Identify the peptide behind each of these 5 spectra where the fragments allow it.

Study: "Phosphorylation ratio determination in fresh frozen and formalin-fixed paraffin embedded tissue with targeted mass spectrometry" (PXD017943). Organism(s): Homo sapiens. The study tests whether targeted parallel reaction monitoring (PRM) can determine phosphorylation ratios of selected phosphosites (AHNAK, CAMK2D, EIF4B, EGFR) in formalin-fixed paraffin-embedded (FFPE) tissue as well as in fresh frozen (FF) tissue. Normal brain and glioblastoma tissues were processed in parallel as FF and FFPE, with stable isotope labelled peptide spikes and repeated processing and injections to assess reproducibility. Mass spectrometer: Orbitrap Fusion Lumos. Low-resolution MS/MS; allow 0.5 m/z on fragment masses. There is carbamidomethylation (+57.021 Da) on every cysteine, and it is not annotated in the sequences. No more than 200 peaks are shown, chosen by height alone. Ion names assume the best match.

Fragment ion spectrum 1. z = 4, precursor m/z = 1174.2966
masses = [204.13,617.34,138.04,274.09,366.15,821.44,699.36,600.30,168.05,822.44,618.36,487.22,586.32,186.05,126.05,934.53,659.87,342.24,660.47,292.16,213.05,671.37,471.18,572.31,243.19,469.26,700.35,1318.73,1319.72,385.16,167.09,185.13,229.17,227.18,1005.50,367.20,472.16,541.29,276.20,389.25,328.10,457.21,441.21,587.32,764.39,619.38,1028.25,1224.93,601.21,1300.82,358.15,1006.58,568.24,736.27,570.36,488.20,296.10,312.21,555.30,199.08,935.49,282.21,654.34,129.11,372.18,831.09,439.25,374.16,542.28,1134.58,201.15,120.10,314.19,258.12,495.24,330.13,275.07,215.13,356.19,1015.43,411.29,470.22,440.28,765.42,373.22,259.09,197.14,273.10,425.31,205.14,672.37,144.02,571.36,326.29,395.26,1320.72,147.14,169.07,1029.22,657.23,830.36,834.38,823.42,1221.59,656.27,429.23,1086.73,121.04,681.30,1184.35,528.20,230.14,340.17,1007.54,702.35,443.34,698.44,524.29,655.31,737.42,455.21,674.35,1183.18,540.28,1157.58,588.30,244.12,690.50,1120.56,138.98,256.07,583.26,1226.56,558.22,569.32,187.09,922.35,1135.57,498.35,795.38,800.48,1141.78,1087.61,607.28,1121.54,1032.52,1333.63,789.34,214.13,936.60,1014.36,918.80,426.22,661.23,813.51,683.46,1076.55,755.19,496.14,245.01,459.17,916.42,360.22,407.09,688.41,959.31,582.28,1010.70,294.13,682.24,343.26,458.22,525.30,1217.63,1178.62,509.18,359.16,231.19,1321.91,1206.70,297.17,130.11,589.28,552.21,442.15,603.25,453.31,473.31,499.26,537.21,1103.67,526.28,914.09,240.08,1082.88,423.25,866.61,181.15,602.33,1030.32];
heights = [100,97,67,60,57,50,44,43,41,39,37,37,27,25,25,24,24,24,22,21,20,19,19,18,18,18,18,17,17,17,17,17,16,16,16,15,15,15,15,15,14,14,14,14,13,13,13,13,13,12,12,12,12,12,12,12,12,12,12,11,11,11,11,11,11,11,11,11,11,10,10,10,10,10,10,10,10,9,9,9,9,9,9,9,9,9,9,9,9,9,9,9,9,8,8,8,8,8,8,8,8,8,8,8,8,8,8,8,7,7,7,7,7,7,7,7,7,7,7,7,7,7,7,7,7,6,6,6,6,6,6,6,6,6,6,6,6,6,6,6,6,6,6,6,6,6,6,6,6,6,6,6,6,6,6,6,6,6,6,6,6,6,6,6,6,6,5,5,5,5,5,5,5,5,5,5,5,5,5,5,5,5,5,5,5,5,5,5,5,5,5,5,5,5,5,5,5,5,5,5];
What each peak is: no ion series assigned
Assignment: unassigned

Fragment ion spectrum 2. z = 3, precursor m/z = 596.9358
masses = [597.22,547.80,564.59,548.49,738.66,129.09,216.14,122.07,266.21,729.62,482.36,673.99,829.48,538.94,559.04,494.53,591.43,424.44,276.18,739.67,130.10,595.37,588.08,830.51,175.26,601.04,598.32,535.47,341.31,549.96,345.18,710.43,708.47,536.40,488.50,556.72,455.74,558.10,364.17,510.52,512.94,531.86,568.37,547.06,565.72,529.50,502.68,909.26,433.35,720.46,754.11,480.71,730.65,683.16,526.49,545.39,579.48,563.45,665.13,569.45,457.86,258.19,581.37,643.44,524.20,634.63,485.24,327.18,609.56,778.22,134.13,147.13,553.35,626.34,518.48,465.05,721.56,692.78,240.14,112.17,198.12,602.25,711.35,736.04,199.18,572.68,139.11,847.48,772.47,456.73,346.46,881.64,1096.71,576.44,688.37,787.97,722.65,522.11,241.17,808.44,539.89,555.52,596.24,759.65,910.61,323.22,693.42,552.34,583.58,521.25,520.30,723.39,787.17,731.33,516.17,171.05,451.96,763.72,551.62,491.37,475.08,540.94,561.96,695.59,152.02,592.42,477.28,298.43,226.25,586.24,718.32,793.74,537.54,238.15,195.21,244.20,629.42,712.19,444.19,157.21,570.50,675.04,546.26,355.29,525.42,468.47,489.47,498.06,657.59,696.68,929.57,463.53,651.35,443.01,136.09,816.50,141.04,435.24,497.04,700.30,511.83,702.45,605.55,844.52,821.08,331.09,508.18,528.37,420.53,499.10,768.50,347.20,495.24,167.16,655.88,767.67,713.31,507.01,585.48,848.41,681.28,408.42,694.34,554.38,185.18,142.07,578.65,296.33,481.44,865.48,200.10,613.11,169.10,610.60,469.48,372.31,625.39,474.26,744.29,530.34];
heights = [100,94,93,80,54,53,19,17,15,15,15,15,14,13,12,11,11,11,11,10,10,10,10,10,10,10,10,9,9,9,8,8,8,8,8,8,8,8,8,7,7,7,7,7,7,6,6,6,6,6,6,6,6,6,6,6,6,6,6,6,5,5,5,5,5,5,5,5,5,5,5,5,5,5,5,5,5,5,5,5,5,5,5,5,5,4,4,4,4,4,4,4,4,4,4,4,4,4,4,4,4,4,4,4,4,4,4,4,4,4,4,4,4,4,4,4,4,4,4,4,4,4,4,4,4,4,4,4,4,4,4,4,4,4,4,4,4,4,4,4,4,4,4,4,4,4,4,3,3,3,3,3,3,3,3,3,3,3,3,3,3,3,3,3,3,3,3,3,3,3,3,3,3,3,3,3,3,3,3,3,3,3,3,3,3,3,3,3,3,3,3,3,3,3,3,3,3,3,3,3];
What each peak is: [(175.26, "y1"), (216.14, "b2"), (276.18, "y2"), (345.18, "b3 or y3-H3PO4"), (424.44, "y7-H3PO4++"), (474.26, "b4"), (548.49, "b9++"), (564.59, "precursor-H3PO4+++"), (673.99, "b11++ or y11-H3PO4++"), (693.42, "y5"), (708.47, "b12-H3PO4++"), (710.43, "y6-H3PO4"), (711.35, "y6-H3PO4 iso1"), (731.33, "b6"), (738.66, "y12-H3PO4++"), (844.52, "b7")]
Assignment: SKEEQELHDIHS(ph)TR
Match confidence: high
Next best: SKEEQELHDIHST(ph)R (very low)
PTMs: phosphorylation on S12
Protein: Neuronal membrane glycoprotein M6-a (GPM6A, P51674)
Position in protein: 256-269

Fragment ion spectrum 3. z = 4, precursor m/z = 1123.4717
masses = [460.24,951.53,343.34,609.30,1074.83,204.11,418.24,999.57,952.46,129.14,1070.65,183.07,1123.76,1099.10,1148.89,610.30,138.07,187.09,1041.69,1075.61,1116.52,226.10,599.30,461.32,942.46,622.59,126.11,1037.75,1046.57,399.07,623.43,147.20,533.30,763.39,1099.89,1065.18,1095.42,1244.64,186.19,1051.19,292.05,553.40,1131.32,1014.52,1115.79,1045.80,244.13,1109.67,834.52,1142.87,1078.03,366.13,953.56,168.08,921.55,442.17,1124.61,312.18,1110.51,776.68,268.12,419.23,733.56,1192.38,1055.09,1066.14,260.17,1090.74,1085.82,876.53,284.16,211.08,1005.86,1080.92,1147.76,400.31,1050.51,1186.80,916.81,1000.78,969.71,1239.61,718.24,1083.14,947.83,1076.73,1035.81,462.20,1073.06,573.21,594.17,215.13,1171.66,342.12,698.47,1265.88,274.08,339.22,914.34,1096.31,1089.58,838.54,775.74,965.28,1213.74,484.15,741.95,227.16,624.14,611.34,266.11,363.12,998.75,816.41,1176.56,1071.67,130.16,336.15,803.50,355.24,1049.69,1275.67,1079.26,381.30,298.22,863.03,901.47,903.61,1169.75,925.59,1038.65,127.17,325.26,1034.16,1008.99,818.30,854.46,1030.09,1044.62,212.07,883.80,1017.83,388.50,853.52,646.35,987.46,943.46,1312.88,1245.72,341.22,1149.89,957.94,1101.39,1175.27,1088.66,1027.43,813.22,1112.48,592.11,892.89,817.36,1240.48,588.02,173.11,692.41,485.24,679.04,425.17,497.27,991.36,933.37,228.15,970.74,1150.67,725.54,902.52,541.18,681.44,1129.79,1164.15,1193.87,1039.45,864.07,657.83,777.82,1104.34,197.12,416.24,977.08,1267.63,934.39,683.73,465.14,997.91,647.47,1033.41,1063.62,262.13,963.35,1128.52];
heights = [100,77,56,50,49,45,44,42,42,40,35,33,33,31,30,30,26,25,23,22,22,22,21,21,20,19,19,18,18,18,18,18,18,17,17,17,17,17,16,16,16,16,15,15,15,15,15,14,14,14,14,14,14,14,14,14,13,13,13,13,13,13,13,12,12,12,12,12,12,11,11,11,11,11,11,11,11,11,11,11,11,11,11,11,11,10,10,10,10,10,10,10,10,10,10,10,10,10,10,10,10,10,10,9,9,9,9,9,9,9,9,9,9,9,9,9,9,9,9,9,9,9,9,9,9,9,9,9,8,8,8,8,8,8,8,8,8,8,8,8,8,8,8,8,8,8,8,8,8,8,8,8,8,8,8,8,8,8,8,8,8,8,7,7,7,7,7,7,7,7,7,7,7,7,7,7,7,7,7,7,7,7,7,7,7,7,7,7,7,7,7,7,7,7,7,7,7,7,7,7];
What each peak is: [(129.14, "y1-H2O"), (147.20, "y1"), (244.13, "b2"), (260.17, "y2"), (343.34, "b3"), (418.24, "y4"), (419.23, "y4 iso1"), (533.30, "y5"), (553.40, "b5"), (646.35, "y6"), (733.56, "y7"), (834.52, "y8"), (951.53, "b9"), (952.46, "b9 iso1"), (1051.19, "b19-H3PO4++"), (1063.62, "y19++"), (1088.66, "y11-H3PO4"), (1099.10, "precursor-H3PO4++++"), (1112.48, "y10-NH3"), (1176.56, "b11")]
Assignment: KDVPLGPEDPKEEDGS(ph)FDYS(ph)DEDNKPLQGS(ph)QTSLDGTIK
Match confidence: low
Next best: KDVPLGPEDPKEEDGS(ph)FDYS(ph)DEDNKPLQGSQT(ph)SLDGTIK (very low); KDVPLGPEDPKEEDGS(ph)FDYS(ph)DEDNKPLQGSQTS(ph)LDGTIK (very low)

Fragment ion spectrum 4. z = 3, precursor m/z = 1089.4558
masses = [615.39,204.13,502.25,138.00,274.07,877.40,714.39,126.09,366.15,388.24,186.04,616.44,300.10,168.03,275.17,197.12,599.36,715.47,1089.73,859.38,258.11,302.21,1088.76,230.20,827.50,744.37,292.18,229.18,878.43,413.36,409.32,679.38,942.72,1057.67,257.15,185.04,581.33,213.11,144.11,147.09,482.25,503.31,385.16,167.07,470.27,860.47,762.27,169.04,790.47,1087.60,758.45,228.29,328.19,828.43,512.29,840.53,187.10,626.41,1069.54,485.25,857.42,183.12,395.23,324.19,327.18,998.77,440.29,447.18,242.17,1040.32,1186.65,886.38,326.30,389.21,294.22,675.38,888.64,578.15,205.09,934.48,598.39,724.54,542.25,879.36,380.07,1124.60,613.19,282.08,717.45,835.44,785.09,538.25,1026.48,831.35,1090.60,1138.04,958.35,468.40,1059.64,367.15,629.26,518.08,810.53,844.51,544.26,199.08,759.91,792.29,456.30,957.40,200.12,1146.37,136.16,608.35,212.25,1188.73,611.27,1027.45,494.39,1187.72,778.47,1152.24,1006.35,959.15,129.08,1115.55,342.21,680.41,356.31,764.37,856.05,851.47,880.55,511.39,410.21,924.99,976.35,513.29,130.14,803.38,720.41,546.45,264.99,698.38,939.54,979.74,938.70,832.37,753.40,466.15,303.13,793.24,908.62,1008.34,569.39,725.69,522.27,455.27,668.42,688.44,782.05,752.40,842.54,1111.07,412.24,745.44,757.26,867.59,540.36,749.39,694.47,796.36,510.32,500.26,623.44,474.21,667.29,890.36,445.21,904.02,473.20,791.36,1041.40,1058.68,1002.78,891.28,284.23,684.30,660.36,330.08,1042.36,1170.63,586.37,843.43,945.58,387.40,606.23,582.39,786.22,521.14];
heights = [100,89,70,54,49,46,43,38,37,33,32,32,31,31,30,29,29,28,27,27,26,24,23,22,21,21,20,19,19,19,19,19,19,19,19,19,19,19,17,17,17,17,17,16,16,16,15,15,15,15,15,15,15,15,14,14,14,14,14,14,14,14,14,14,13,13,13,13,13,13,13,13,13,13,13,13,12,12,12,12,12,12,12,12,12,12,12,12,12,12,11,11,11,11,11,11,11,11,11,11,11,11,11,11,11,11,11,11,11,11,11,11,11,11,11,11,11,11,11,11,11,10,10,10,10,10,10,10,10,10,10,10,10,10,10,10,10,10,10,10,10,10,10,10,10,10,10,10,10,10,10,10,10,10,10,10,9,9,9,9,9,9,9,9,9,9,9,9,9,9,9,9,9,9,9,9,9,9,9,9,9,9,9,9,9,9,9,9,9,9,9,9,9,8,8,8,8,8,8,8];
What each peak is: [(136.16, "Y immonium"), (138.00, "y2++"), (147.09, "y1"), (167.07, "b2-H2O"), (185.04, "b2"), (275.17, "y2"), (300.10, "b3"), (388.24, "y3"), (470.27, "b5"), (502.25, "y4"), (503.31, "y4 iso1"), (615.39, "y5"), (616.44, "y5 iso1"), (714.39, "y6"), (762.27, "b7"), (827.50, "y7"), (828.43, "y7 iso1"), (835.44, "b15++"), (859.38, "b8-H2O"), (860.47, "b8-H2O iso1"), (877.40, "b8"), (878.43, "b8 iso1"), (1057.67, "y9"), (1058.68, "y9 iso1"), (1186.65, "y10"), (1187.72, "y10 iso1")]
Assignment: SPDLGEYDPLTQADS(ph)DES(ph)EDDLVLNLQK
Match confidence: low
Next best: SPDLGEYDPLT(ph)QADSDES(ph)EDDLVLNLQK (very low); SPDLGEYDPLT(ph)QADS(ph)DESEDDLVLNLQK (very low)
Protein: Protein FAM234B (FAM234B, A2RU67)
Position in protein: 16-43

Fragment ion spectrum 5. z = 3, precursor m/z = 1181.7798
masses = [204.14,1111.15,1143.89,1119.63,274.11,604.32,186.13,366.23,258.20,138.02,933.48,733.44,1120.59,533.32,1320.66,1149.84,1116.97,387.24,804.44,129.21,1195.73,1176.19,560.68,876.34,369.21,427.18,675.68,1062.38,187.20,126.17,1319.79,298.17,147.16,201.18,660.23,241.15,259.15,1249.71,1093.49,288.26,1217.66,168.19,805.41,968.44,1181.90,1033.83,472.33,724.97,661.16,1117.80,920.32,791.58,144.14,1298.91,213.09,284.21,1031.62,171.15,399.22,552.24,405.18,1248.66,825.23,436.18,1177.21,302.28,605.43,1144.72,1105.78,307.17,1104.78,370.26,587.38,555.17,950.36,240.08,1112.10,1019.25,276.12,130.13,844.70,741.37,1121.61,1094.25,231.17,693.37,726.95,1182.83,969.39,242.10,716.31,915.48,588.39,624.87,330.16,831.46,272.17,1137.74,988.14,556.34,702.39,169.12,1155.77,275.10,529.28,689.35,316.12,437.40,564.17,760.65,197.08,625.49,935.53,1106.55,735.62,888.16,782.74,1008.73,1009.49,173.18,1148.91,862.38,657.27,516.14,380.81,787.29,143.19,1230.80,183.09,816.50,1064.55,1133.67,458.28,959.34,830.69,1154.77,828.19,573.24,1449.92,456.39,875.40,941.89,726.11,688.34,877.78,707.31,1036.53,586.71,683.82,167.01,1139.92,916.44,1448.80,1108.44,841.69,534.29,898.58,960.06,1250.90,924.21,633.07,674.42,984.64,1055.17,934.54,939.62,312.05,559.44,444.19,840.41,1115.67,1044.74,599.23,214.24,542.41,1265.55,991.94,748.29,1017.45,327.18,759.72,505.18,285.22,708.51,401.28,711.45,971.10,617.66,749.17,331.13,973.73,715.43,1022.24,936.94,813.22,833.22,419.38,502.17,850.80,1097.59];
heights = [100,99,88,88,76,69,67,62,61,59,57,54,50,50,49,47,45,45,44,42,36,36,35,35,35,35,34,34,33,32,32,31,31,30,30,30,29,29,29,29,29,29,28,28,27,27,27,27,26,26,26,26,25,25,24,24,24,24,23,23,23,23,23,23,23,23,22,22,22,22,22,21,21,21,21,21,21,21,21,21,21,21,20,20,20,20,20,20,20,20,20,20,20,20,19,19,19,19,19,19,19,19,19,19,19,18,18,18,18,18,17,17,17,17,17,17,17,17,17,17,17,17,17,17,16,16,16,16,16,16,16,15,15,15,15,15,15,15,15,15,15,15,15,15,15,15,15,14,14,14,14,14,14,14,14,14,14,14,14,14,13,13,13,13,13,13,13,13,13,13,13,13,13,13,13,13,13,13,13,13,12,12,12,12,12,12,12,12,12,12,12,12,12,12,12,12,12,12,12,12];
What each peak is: [(129.21, "y1-H2O"), (147.16, "y1"), (276.12, "y2"), (405.18, "y3"), (533.32, "y4"), (534.29, "y4 iso1"), (587.38, "y5-NH3"), (604.32, "y5"), (605.43, "y5 iso1"), (675.68, "b11++"), (715.43, "y6-H2O"), (733.44, "y6"), (804.44, "y7"), (805.41, "y7 iso1"), (875.40, "y16++"), (915.48, "y8-H2O"), (933.48, "y8"), (934.54, "y8 iso1"), (968.44, "y18++"), (1019.25, "b8-NH3"), (1062.38, "y9"), (1097.59, "y20++"), (1119.63, "y10"), (1120.59, "y10 iso1"), (1176.19, "precursor-H2O+++"), (1248.66, "y11")]
Assignment: EGS(ph)S(ph)EKEEGEQEEGETEAEAEGEEAEAKEEK
Match confidence: high
Next best: EGSS(ph)EKEEGEQEEGET(ph)EAEAEGEEAEAKEEK (very low)
PTMs: phosphorylation on S3 and phosphorylation on S4
Protein: Neurofilament medium polypeptide (NEFM, P07197)
Position in protein: 556-586